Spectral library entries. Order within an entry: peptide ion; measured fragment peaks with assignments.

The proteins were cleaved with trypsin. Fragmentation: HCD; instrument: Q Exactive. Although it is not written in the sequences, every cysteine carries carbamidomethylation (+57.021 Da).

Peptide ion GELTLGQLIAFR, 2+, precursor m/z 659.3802
    101.071 108 "Imm-Q"
    102.056 97 "Imm-E"
    120.081 292 "Imm-F"
    129.102 67
    136.076 135
    143.118 144
    157.134 58
    159.076 102 "a2"
    159.091 66
    175.119 201 "y1"
    186.123 89
    187.071 295 "b2"
    187.144 150 "int. LT-CO"
    197.128 106 "int. LT-H2O"
    199.180 68
    200.103 82
    201.123 69
    214.154 60 "int. QL-CO"
    215.139 199 "int. LT"
    242.150 61 "int. QL"
    258.108 62
    272.159 68 "a3"
    299.169 64 "int. LGQ"
    300.155 161 "b3"
    322.187 93 "y2"
    329.146 68
    383.192 203 "b4-H2O"
    393.223 215 "y3"
    401.203 193 "b4"
    496.278 71 "b5-H2O"
    506.309 149 "y4"
    548.320 238
    619.393 157 "y5"
    735.361 57
    747.452 127 "y6"
    804.471 999 "y7"
    819.362 100
    917.556 404 "y8"
    918.571 185
    1018.603 318 "y9"
Estimated confidence: confident

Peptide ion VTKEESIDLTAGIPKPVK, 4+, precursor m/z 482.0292
    136.076 269
    143.118 149
    147.113 161 "y1"
    173.129 210 "a2"
    175.119 302
    187.144 153
    199.180 215
    201.123 532 "b2"
    226.155 243 "int. PK"
    229.117 196 "int. ID"
    235.107 282
    244.165 140
    246.156 254
    284.694 134 "y5++"
    294.156 175 "b5++"
    312.155 147
    343.233 527 "y3"
    359.239 594
    393.222 186
    405.268 138 "y8++"
    455.789 378 "y9++"
    492.296 165
    513.317 145
    522.304 402
    568.381 999 "y5"
    569.844 250 "y11++"
    575.337 247
    593.340 318
    600.348 187
    608.835 514
    637.330 371
    656.324 206 "b6-H2O"
    674.320 302
    701.368 210
    738.486 461 "y7"
    751.373 381
    803.379 148
    809.524 473 "y8"
    902.447 146 "b8"
    910.571 237 "y9"
Estimated confidence: confident